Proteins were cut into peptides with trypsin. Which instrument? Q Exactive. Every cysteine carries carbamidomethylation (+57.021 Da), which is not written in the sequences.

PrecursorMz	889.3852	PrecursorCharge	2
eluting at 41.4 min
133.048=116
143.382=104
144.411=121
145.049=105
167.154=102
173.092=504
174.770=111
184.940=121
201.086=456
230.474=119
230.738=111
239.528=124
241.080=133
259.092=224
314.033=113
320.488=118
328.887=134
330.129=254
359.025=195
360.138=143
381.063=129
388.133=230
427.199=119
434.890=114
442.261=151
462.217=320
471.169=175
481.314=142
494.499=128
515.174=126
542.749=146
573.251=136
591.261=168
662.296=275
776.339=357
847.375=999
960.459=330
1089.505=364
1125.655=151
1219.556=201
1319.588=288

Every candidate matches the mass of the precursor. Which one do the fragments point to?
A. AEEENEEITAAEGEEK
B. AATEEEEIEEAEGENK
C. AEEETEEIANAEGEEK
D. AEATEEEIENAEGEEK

AEEETEEIANAEGEEK, labeled C.

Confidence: high
Ions assigned: 462.217 [y4], 591.261 [y5], 662.296 [y6], 776.339 [y7], 847.375 [y8], 960.459 [y9], 1089.505 [y10], 1319.588 [y12], 201.086 [b2], 330.129 [b3], 573.251 [y5-H2O], 173.092 [a2], 241.080 [int EE-H2O], 259.092 [int EE], 360.138 [int EET], 388.133 [int EEE]